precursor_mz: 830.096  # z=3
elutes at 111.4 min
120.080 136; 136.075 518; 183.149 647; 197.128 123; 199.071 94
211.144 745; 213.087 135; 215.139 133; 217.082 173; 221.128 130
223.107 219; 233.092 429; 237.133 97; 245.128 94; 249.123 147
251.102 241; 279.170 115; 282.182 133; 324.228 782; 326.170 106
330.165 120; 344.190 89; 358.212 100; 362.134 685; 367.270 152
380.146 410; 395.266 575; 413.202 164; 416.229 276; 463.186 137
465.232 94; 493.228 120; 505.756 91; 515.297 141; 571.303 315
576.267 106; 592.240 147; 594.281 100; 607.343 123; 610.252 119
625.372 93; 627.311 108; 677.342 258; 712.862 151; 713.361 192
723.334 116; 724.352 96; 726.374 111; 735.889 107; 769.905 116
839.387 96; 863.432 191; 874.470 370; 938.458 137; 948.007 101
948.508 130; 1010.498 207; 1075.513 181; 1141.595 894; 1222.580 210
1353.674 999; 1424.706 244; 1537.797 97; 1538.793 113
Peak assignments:
279.170  y2 +FL
416.229  y3 +H
515.297  y4 +V
1141.595  y10
571.303  y10(2+)
1353.674  y12 +PD
677.342  y12(2+)
1424.706  y13 +A
712.862  y13(2+)
1537.797  y14 +L
874.470  y16(2+) +PI
948.007  y17(2+) +F
251.102  b2 +YS
380.146  b3 +E
493.228  b4 +I
594.281  b5 +T
233.092  b2-H2O
362.134  b3-H2O
576.267  b5-H2O
723.334  b6-H2O
223.107  a2
465.232  a4
183.149  internal-PI-CO
197.128  internal-IT-H2O
199.071  internal-SE-H2O
211.144  internal-PI
213.087  internal-PD
215.139  internal-IT
217.082  internal-SE
221.128  internal-TF-CO
237.133  internal-VH
245.128  internal-FP
249.123  internal-TF
282.182  internal-LAP
324.228  internal-PIL
330.165  internal-SEI
344.190  internal-TNK
358.212  internal-FPI
395.266  internal-PILA
607.343  internal-PILAPD
627.311  internal-PATNKD
120.080  imm(F)
136.075  imm(Y)
713.361  y13(2+) isotope
948.508  y17(2+) isotope
1538.793  y14 isotope
Best hit: YSEITFPILAPDPATNKDVHFL [confident, 99%]
Calculated monoisotopic mass: 2487.2686 Da
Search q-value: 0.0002
Precursor neutral mass: 2487.266 Da
Specificity: one end was not made by the enzyme
Residues whose order the peaks leave open: Y1-S2, P7-I8, P11-D12, P13-D18, F21-L22

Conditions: Species: Arabidopsis thaliana. Conditions of this sample: genotype: DCS2 overexpression (YFP tag); treatment: immunoprecipitation bait DCS2 (YFP tag). The protease used was trypsin. Note that the data were acquired on Orbitrap Fusion with HCD fragmentation.